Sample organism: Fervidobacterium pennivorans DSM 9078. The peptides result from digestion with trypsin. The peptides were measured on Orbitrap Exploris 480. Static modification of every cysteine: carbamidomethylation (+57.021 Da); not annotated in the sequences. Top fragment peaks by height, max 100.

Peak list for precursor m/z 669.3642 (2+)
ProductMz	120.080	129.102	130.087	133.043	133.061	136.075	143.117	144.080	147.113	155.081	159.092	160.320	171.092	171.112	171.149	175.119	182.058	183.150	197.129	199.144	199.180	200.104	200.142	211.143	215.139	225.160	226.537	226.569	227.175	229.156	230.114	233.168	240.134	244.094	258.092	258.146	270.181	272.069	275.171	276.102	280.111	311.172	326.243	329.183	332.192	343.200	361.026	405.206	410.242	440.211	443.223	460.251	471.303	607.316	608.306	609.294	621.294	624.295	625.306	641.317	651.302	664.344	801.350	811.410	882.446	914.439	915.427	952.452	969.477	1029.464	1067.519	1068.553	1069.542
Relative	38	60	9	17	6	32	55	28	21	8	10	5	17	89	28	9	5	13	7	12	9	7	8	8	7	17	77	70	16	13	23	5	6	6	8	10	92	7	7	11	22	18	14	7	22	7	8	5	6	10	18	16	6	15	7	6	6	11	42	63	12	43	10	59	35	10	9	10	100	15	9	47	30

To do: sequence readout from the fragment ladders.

For precursor m/z 669.3642 and charge 2+: neutral mass 1336.714 Da.

y series, read from the C-terminus, beginning at water plus a proton (19.018):
y1 147.113: +128.095 = K
y2 275.171: +128.058 = Q
y3 332.192: +57.021 = G
y4 460.251: +128.059 = Q
y5 607.316: +147.065 = F
y6 664.344: +57.028 = G
y7 811.410: +147.066 = F
y8 882.446: +71.036 = A
y9 969.477: +87.031 = S
y10 1068.553: +99.076 = V
Last y -> MH+ (whole peptide): 269.17 = tentatively L/I + R, order unknown

b ions read from the N-terminal end; the starting point is a proton (1.007):
b2 171.112: +170.105 = tentatively A + V, or G + L/I, order unknown
b3 270.181: +99.069 = V

Putting the steps together: [170.105 Da]VVSAFGFQGQK. This is not a full sequence.

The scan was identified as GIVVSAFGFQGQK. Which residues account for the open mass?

- GI: calculated 170.106, observed 170.105
The whole peptide comes to 1336.714 Da, against 1336.714 measured.

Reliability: 0.99
Marked peaks: F immonium = 120.08, y1-H2O+ = 129.10, y1-NH3+ = 130.09, a2+ = 143.12, y1+ = 147.11, b2+ = 171.11, internal-VV-CO = 171.15, internal-VV = 199.14, y2-NH3+ = 258.15, b3+ = 270.18, y2+ = 275.17, y3+ = 332.19, y4-NH3+ = 443.22, y4+ = 460.25, y5+ = 607.32, y6+ = 664.34, y7+ = 811.41, y8+ = 882.45, y9-NH3+ = 952.45, y9+ = 969.48, y10+ = 1068.55